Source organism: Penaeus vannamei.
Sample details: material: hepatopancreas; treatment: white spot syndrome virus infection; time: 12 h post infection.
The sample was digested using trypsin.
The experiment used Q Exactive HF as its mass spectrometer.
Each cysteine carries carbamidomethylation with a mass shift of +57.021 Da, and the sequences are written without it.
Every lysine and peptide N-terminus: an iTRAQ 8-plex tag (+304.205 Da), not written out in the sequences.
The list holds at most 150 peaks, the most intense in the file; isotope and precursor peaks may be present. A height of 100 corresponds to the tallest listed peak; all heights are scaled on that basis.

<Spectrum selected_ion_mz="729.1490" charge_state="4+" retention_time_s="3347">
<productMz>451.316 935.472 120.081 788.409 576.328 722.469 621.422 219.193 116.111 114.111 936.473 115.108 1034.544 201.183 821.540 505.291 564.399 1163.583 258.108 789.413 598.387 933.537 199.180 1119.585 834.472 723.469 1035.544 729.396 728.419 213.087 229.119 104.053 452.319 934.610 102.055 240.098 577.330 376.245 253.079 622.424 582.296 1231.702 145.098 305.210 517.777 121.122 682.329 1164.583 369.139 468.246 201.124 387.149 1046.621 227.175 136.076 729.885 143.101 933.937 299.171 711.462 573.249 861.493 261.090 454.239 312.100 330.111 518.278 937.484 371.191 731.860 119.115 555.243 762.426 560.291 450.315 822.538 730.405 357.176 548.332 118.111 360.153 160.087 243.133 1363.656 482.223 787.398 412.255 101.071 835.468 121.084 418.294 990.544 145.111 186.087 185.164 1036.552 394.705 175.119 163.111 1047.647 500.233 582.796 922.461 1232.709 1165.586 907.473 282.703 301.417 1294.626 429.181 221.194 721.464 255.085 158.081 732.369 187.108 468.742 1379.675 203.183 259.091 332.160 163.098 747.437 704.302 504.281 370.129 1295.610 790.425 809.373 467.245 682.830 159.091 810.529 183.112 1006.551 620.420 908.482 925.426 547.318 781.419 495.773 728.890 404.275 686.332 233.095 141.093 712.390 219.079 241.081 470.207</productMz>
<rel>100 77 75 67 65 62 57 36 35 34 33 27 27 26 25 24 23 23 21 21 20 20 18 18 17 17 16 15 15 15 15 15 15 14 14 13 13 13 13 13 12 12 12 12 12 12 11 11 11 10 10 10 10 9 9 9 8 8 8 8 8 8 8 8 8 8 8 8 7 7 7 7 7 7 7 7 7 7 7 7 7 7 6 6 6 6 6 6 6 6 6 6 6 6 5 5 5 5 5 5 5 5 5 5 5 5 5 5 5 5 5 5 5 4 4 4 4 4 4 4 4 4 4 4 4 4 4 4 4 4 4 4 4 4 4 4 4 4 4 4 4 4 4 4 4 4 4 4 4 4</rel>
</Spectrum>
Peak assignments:
y_1 +K	451.316
y_2 +I	564.399
y_2²⁺	282.703
y_3 +G	621.422
y_4 +T	722.469
y_5 +V	821.540
y_6 +L	934.610
b_1 +A	376.245
b_2 +E	505.291
b_3 +A	576.328
b_5 +PD	788.409
b_6 +F	935.472
b_7 +V	1034.544
b_8 +E	1163.583
b_9 +M	1294.626
b_10-H2O	1363.656
a_3	548.332
a_7	1006.551
int VT-H2O	183.112
int SV	187.108
int IL-CO	199.180
int VT	201.124
int PD	213.087
int MS	219.079
int IL	227.175
int VE	229.119
int EM-CO	233.095
int EQ-H2O	240.098
int EI	243.133
int EQ	258.108
int EM	261.090
int VEQ	357.176
int PDF	360.153
int EQE-H2O	369.139
int QEI	371.191
int EQE	387.149
int EQEI	500.233
imm Q	101.071
imm E	102.055
imm M	104.053
intact tag	305.210
tag reporter	114.111
tag reporter	115.108
tag reporter	116.111
tag reporter	118.111
tag reporter	119.115
tag reporter	121.122
y_1 isotope	452.319
b_3 isotope	577.330
y_3 isotope	622.424
y_4 isotope	723.469
b_5 isotope	789.413
y_5 isotope	822.538
b_6 isotope	936.473
b_6 2nd isotope	937.484
b_7 isotope	1035.544
b_7 2nd isotope	1036.552
b_8 isotope	1164.583
b_8 2nd isotope	1165.586
Call: AEAPDFVEMSVEQEILVTGIK [99%]
Chemical formula: C116[13C]14H213N29[15N]2O41S
Theoretical neutral mass: 2912.5666 Da
Precursor error: +0.1 ppm
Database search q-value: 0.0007
Measured neutral mass: 2912.567 Da